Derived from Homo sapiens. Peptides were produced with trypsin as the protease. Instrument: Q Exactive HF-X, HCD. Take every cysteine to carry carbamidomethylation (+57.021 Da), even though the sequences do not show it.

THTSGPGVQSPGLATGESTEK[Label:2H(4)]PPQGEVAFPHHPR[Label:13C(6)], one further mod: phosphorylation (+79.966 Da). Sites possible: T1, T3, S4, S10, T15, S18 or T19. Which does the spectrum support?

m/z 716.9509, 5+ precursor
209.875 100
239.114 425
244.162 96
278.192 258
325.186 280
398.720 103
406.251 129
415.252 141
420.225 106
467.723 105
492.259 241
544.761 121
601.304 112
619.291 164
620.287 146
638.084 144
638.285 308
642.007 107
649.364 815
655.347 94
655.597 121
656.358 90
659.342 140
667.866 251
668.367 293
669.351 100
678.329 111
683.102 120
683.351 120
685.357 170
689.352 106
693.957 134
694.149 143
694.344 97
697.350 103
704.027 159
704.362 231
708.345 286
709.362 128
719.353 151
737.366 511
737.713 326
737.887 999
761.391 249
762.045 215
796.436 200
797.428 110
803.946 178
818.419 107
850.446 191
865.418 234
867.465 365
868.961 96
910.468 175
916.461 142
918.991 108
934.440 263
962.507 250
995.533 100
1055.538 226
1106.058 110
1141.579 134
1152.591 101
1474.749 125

Modification at S10 explains y20+++ at 737.713, y21+++ at 761.391 and y21++ at 1141.579; modification at T15 does not. The ion evidence from b7 at 638.285, b8 at 737.366 and b9 at 865.418 matches a modified S10 and not a modification on S4. S10 fits b7 at 638.285, b8 at 737.366 and b9 at 865.418; the alternative, T3, fails to. The modification sits at S10, so the peptide is THTSGPGVQS[Phospho]PGLATGESTEK[Label:2H(4)]PPQGEVAFPHHPR[Label:13C(6)].

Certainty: 99%
Fragment annotation: b2 at 239.114 | y2 at 278.192 | y5++ at 325.186 | y6++ at 398.720 | y3 at 415.252 | b10-H3PO4++ at 467.723 | y13+++ at 492.259 | b12-H3PO4++ at 544.761 | b13-H3PO4++ at 601.304 | b7-H2O at 620.287 | b7 at 638.285 | y17+++ at 642.007 | y5 at 649.364 | y12++ at 689.352 | precursor-H3PO4^5 at 697.350 | y19+++ at 704.027 | y19+++ isotope at 704.362 | a8 at 709.362 | b8-H2O at 719.353 | b8 at 737.366 | y20+++ at 737.713 | y13++ at 737.887 | y21+++ at 761.391 | y6 at 796.436 | y14++ at 803.946 | y24+++ at 850.446 | b9 at 865.418 | y7 at 867.465 | y16-NH3++ at 910.468 | y16++ at 918.991 | b10-H3PO4 at 934.440 | y17++ at 962.507 | y19++ at 1055.538 | y20++ at 1106.058 | y21++ at 1141.579 | y10 at 1152.591 | y13 at 1474.749